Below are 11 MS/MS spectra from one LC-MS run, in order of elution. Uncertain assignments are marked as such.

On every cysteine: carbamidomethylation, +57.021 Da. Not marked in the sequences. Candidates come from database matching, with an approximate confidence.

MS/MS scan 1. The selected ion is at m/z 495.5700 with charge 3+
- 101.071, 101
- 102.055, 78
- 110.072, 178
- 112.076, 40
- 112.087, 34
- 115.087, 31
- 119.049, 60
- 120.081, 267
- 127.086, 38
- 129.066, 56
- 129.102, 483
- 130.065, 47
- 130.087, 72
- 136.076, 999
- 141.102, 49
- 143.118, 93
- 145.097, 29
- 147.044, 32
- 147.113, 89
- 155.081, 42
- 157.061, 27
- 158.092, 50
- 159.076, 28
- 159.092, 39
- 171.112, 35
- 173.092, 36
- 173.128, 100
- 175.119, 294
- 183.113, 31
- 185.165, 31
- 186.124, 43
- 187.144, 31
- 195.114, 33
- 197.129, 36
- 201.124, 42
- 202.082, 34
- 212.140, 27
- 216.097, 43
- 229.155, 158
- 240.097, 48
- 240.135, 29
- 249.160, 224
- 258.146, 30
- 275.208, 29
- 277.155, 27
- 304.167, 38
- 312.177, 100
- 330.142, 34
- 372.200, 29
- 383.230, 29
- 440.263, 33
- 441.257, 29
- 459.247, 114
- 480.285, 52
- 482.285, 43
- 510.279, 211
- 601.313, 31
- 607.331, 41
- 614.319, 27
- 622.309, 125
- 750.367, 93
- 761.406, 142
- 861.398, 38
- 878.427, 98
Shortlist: {"YLN[Deamidated]SQQQYFHR": "70%", "YLNSQ[Deamidated]QQYFHR": "25%"}
The peaks do not settle the modification site.
From protein: Nuclear factor related to kappa-B-binding protein (NFRKB, Q6P4R8)
Taxon: Homo sapiens
Matched peaks, assuming the first:
175.119	y1
312.177	y2
459.247	y3
622.309	y4
750.367	y5
878.427	y6
277.155	b2
158.092	y1-NH3
861.398	y6-NH3
249.160	a2
216.097	int. SQ
101.071	Q immonium
110.072	H immonium
112.087	R-NH3 immonium
120.081	F immonium
136.076	Y immonium

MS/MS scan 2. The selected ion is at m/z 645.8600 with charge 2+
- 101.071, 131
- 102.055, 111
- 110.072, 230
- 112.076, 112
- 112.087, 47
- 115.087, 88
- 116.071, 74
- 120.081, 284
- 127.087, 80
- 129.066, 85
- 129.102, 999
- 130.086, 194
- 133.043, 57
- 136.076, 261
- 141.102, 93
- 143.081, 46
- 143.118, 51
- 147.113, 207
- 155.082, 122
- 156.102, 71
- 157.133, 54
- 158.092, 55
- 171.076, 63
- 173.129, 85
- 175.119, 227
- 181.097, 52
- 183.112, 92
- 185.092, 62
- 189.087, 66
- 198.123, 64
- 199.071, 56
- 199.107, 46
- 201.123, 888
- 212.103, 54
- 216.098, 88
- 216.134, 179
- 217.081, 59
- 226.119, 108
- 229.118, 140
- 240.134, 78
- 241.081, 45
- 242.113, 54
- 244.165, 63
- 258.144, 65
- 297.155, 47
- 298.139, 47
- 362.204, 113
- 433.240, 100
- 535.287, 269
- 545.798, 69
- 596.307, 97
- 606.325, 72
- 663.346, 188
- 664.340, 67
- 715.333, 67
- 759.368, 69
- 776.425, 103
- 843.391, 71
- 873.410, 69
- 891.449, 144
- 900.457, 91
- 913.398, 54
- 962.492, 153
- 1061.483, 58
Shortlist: {"ISKADIGAPSGFK": "90%"}
PTMs: none
Monoisotopic mass: 1289.6980 Da
From protein: Actin nucleation-promoting factor WAS (WAS, P42768)
Taxon: Homo sapiens
Matched peaks:
147.113	y1
535.287	y5
606.325	y6
663.346	y7
776.425	y8
891.449	y9
962.492	y10
545.798	y11²⁺
201.123	b2
129.102	y1-H2O
130.086	y1-NH3
183.112	b2-H2O
173.129	a2
226.119	int. GAP
242.113	int. PSG
120.081	F immonium

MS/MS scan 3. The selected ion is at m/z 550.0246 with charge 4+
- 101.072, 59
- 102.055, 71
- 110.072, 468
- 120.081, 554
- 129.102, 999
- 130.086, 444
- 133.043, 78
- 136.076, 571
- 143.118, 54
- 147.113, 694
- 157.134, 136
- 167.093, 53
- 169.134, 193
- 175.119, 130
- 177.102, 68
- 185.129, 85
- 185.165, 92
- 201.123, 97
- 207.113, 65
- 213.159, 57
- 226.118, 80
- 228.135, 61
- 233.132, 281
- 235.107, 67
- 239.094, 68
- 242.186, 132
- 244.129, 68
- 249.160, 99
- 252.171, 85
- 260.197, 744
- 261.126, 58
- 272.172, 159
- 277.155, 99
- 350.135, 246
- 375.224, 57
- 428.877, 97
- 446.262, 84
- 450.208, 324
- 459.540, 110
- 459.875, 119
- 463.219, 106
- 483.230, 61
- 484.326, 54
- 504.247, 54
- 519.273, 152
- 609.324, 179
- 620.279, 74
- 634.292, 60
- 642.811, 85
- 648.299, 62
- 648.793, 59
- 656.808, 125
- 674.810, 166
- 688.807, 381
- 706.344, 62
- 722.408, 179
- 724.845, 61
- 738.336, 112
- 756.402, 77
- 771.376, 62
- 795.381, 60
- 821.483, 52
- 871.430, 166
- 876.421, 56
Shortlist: {"M[Oxidation]LKDKFNECGHVLYADIK": "99%"}
PTMs: oxidation on M1
Monoisotopic mass: 2196.0707 Da
From protein: Heterogeneous nuclear ribonucleoprotein M (HNRNPM, P52272)
Taxon: Homo sapiens
Matched peaks:
147.113	y1
260.197	y2
375.224	y3
446.262	y4
609.324	y5
722.408	y6
821.483	y7
261.126	b2
504.247	b4
620.279	b10²⁺
688.807	b11²⁺
459.540	b11³⁺
738.336	b12²⁺
876.421	b14²⁺
129.102	y1-H2O
130.086	y1-NH3
242.186	y2-H2O
233.132	a2
185.165	int. VL-CO
207.113	int. YA-CO
213.159	int. VL
235.107	int. YA
244.129	int. KD
249.160	int. LY-CO
277.155	int. LY
350.135	int. YAD
463.219	int. LYAD
102.055	E immonium
110.072	H immonium
120.081	F immonium
133.043	C(cam) immonium
136.076	Y immonium
459.875	b11³⁺ 13C

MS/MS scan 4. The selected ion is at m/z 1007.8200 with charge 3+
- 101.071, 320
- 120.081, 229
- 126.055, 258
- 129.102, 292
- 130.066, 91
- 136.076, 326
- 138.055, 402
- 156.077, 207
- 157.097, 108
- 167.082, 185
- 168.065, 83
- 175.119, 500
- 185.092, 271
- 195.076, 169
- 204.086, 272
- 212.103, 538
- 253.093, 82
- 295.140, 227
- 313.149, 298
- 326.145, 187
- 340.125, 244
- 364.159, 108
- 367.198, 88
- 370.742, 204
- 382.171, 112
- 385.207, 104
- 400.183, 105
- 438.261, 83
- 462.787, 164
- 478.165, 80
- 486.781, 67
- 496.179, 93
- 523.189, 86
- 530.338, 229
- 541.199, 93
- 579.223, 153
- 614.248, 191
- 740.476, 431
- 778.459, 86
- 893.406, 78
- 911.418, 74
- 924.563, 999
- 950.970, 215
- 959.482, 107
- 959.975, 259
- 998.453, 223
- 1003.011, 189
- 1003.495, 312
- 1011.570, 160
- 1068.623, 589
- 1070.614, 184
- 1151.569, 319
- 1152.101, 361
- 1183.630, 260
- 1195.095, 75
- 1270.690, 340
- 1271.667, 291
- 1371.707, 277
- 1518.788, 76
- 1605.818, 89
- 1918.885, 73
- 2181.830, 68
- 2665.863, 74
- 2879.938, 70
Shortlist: {"[Acetyl]-M[Oxidation]QNNSSPSISPNTSFTSDGSPSPLGGIKR": "90%"}
PTMs: acetylation on the N-terminus and oxidation on M1
Monoisotopic mass: 3020.4145 Da
From protein: 5'-3' exoribonuclease 2 (XRN2, Q9H0D6)
Taxon: Homo sapiens
Matched peaks:
175.119	y1
530.338	y5
740.476	y7
370.742	y7²⁺
924.563	y9
462.787	y9²⁺
1068.623	y11
1183.630	y12
1270.690	y13
1371.707	y14
1518.788	y15
1605.818	y16
959.482	y19²⁺
1003.011	y20²⁺
1151.569	y23²⁺
1195.095	y24²⁺
950.970	y19-NH3²⁺
295.140	int. PNT-H2O
313.149	int. PNT
385.207	int. SPSI
400.183	int. SPNT
101.071	Q immonium
120.081	F immonium

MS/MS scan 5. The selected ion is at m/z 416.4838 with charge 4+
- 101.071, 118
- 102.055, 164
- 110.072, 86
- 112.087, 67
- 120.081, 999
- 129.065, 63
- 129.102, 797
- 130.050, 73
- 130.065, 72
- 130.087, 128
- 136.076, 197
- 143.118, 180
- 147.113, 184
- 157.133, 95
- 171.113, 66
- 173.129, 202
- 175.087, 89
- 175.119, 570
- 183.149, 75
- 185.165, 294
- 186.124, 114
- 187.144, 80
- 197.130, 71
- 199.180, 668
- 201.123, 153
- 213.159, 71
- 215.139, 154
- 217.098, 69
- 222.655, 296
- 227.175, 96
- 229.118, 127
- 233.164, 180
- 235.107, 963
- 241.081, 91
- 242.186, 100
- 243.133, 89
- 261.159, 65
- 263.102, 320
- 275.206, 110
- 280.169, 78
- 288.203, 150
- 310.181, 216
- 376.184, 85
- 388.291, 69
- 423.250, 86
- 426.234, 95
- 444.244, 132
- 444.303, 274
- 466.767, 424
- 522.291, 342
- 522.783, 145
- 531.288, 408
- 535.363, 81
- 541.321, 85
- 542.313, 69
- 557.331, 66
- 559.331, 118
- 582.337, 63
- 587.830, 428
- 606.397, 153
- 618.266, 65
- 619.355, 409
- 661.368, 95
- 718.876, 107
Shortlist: {"LIDFLESGKTN[Deamidated]LRR": "99%"}
PTMs: deamidation on N11
Monoisotopic mass: 1661.9101 Da
From protein: Probable ATP-dependent RNA helicase DDX17 (DDX17, Q92841)
Taxon: Homo sapiens
Matched peaks:
175.119	y1
444.303	y3
222.655	y3²⁺
559.331	y4
280.169	y4²⁺
423.250	y7²⁺
466.767	y8²⁺
531.288	y9²⁺
587.830	y10²⁺
661.368	y11²⁺
718.876	y12²⁺
227.175	b2
541.321	y4-H2O
199.180	a2
186.124	int. GK
201.123	int. ID-CO
215.139	int. LE-CO
229.118	int. ID
233.164	int. FL-CO
235.107	int. DF-CO
243.133	int. LE
261.159	int. FL
263.102	int. DF
376.184	int. IDF
102.055	E immonium
112.087	R-NH3 immonium
120.081	F immonium

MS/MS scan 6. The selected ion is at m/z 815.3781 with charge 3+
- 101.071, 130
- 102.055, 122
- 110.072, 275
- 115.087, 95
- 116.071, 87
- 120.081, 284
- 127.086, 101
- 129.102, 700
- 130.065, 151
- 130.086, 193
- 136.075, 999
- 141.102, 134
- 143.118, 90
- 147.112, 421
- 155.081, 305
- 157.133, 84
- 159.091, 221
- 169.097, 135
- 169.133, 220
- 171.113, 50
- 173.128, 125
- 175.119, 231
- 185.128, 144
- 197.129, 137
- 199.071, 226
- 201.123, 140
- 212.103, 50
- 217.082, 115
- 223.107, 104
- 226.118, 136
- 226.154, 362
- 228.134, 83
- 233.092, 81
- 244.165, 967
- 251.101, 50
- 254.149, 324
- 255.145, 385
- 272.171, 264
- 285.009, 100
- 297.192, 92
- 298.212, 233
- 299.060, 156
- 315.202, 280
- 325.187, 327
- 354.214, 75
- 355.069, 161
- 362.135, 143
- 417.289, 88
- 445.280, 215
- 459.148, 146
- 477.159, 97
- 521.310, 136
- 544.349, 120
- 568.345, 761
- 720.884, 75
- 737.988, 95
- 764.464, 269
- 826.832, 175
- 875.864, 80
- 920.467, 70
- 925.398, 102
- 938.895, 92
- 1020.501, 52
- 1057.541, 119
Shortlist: {"[Gln->pyro-Glu]-QDYSEECGRKEEWPVPGVAPK": "90%"}
PTMs: cyclisation to pyroglutamate on the N-terminus
Monoisotopic mass: 2443.1114 Da
From protein: Phostensin (PPP1R18, Q6NYC8)
Taxon: Homo sapiens
Matched peaks:
147.112	y1
244.165	y2
315.202	y3
568.345	y6
764.464	y8
477.159	b4
938.895	b15²⁺
129.102	y1-H2O
130.086	y1-NH3
226.154	y2-H2O
297.192	y3-H2O
459.148	b4-H2O
199.071	a2
362.135	a3
228.134	int. GVA
254.149	int. VPG
325.187	int. PGVA
521.310	int. PVPGVA
101.071	Q immonium
102.055	E immonium
136.075	Y immonium
159.091	W immonium

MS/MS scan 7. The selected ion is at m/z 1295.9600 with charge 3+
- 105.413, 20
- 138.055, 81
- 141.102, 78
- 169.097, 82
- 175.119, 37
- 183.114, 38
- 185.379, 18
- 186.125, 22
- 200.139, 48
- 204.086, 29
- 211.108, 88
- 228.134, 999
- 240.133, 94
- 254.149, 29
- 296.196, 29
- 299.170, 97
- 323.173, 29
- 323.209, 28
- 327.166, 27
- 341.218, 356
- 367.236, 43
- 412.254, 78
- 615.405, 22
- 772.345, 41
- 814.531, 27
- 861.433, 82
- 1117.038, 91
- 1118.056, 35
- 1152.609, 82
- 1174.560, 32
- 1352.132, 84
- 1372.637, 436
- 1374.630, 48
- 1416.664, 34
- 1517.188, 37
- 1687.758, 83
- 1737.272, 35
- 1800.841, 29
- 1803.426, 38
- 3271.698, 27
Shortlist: {"LNLAPAATTSNEPSGN[Deamidated]NPPTHLSLDPTNAENTASQSPR": "50%", "LNLAPAATTSNEPSGNN[Deamidated]PPTHLSLDPTNAENTASQSPR": "40%"}
The peaks do not settle the modification site.
From protein: Death domain-associated protein 6 (DAXX, Q9UER7)
Taxon: Homo sapiens
Matched peaks, assuming the first:
175.119	y1
323.173	y6²⁺
1174.560	y11
1372.637	y13
1687.758	y16
1800.841	y17
1117.038	y21²⁺
1352.132	y26²⁺
1416.664	y27²⁺
1517.188	y29²⁺
228.134	b2
341.218	b3
412.254	b4
211.108	b2-NH3
323.209	b3-H2O
200.139	a2
141.102	int. AP-CO
169.097	int. AP
240.133	int. APA
299.170	int. NLA

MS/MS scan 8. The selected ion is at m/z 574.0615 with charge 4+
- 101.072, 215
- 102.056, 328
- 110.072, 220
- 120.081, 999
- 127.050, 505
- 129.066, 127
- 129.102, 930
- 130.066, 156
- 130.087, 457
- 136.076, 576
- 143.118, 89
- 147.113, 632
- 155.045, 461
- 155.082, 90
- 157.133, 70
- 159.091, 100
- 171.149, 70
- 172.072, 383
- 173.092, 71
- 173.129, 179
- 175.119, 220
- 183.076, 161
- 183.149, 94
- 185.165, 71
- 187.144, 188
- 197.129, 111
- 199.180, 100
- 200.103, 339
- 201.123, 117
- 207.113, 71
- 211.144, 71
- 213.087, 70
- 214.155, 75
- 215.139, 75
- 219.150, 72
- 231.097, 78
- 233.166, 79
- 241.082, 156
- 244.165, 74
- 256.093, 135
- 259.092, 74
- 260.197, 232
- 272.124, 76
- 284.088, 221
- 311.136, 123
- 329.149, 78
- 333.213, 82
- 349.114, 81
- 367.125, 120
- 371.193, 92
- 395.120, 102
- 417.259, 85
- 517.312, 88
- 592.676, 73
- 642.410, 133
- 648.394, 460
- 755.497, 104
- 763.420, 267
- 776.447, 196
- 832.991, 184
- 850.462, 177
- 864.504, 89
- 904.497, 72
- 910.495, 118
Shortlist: {"GNEEAQIFRPLKFN[Deamidated]TTSVIK": "90%"}
PTMs: deamidation on N14
Monoisotopic mass: 2292.2114 Da
From protein: 116 kDa U5 small nuclear ribonucleoprotein component (EFTUD2, Q15029)
Taxon: Homo sapiens
Matched peaks:
147.113	y1
260.197	y2
648.394	y6
763.420	y7
910.495	y8
776.447	y13²⁺
832.991	y14²⁺
172.072	b2
129.102	y1-H2O
130.087	y1-NH3
215.139	y4-NH3²⁺
155.045	b2-NH3
284.088	b3-NH3
417.259	int. IFR
101.072	Q immonium
102.056	E immonium
120.081	F immonium

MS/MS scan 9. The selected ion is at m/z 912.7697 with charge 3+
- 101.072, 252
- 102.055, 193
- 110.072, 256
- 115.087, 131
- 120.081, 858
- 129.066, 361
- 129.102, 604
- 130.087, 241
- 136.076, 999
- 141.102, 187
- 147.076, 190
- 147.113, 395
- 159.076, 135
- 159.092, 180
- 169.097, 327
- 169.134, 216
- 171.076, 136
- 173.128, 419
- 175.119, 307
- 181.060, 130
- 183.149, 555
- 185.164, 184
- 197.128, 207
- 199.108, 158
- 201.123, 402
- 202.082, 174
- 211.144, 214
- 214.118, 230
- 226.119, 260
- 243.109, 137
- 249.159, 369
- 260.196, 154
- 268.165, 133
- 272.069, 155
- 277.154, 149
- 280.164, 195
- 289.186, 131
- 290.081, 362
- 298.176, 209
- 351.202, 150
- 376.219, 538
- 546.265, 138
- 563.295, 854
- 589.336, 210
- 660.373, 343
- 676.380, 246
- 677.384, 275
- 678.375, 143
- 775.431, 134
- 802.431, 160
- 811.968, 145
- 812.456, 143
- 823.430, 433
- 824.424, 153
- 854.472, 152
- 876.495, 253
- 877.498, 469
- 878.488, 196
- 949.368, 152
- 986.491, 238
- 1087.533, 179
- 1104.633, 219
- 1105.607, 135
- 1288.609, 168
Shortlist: {"ECPLSQSM[Oxidation]ISSIVNSTYYANVSAAK": "90%"}
PTMs: oxidation on M8
Monoisotopic mass: 2735.2782 Da
From protein: DNA-binding protein SATB1 (SATB1, Q01826)
Taxon: Homo sapiens
Matched peaks:
147.113	y1
289.186	y3
376.219	y4
589.336	y6
660.373	y7
823.430	y8
986.491	y9
1087.533	y10
1288.609	y12
290.081	b2
949.368	b8
129.102	y1-H2O
130.087	y1-NH3
201.123	y2-NH3
272.069	b2-H2O
102.055	a1
280.164	int. PLS-H2O
298.176	int. PLS
101.072	Q immonium
136.076	Y immonium

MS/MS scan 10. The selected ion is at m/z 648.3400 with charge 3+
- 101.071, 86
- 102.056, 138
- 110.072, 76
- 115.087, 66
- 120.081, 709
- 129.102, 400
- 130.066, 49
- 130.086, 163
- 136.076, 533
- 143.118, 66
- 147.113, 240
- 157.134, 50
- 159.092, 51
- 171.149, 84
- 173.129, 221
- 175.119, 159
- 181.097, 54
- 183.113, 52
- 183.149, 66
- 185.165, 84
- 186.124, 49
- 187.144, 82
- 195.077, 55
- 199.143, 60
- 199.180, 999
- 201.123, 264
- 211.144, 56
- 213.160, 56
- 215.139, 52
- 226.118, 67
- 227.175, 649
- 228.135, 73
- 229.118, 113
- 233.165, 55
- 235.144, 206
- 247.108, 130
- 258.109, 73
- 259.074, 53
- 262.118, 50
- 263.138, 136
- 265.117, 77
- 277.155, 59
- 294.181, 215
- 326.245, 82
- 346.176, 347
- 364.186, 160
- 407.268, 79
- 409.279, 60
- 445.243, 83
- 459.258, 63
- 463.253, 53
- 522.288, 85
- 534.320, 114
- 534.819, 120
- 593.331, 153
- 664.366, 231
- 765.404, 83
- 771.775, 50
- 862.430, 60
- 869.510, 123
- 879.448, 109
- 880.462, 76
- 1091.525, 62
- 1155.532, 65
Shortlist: {"LIVYTVVEM[Oxidation]NTAADIFK": "90%"}
PTMs: oxidation on M9
Monoisotopic mass: 1942.0122 Da
From protein: Cohesin subunit SA-2 (STAG2, Q8N3U4)
Taxon: Homo sapiens
Matched peaks:
147.113	y1
294.181	y2
407.268	y3
522.288	y4
593.331	y5
664.366	y6
765.404	y7
879.448	y8
1155.532	y10
227.175	b2
326.245	b3
129.102	y1-H2O
130.086	y1-NH3
277.155	y2-NH3
862.430	y8-NH3
199.180	a2
171.149	int. VV-CO
173.129	int. TV-CO
183.113	int. TV-H2O
185.165	int. IV-CO
199.143	int. VV
201.123	int. TV
213.160	int. IV
229.118	int. VE
235.144	int. VY-CO
247.108	int. YT-H2O
258.109	int. AAD
263.138	int. VY
265.117	int. YT
346.176	int. VYT-H2O
364.186	int. VYT
463.253	int. VYTV
102.056	E immonium
120.081	F immonium
136.076	Y immonium

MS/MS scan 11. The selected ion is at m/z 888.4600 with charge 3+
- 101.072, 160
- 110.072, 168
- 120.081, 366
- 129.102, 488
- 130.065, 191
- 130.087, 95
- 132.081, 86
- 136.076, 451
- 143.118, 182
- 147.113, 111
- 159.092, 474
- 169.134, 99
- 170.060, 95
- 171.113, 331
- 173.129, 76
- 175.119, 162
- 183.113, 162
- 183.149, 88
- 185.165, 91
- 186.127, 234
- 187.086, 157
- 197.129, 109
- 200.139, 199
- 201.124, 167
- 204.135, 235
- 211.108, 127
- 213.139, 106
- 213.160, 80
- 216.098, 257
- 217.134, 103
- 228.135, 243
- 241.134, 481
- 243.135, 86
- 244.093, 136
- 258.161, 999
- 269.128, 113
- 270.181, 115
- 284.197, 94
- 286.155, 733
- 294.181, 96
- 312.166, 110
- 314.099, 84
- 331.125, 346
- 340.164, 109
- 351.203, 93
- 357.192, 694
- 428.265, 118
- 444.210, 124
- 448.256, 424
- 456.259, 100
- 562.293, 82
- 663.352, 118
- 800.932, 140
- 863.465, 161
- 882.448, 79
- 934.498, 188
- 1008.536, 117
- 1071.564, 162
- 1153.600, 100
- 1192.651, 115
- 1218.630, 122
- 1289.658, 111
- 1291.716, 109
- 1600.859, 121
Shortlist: {"WVAVLSQDYPTLAFHASLTNPFGK via the M+1 peak": "90%"}
PTMs: none
Monoisotopic mass: 2661.3591 Da
From protein: Nucleolar GTP-binding protein 2 (GNL2, Q13823)
Taxon: Homo sapiens
Matched peaks:
147.113	y1
204.135	y2
351.203	y3
448.256	y4
562.293	y5
663.352	y6
863.465	y8
934.498	y9
1071.564	y10
1218.630	y11
1289.658	y12
1600.859	y15
800.932	y15²⁺
882.448	y16²⁺
1153.600	y21²⁺
286.155	b2
357.192	b3
456.259	b4
129.102	y1-H2O
130.087	y1-NH3
258.161	a2
428.265	a4
143.118	int. VA-CO
171.113	int. VA
173.129	int. LS-CO
183.113	int. LS-H2O
185.165	int. VL-CO
201.124	int. LS
213.160	int. VL
216.098	int. SQ
244.093	int. QD
270.181	int. VAV
284.197	int. AVL
331.125	int. SQD
444.210	int. LSQD
101.072	Q immonium
110.072	H immonium
120.081	F immonium
136.076	Y immonium
159.092	W immonium

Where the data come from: Organism: Homo sapiens. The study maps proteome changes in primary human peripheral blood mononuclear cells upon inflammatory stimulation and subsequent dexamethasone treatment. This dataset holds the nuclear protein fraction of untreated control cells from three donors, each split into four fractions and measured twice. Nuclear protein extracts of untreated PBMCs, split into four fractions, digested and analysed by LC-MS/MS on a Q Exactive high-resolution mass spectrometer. Proteolysis was carried out with trypsin. Fragmentation was carried out by HCD.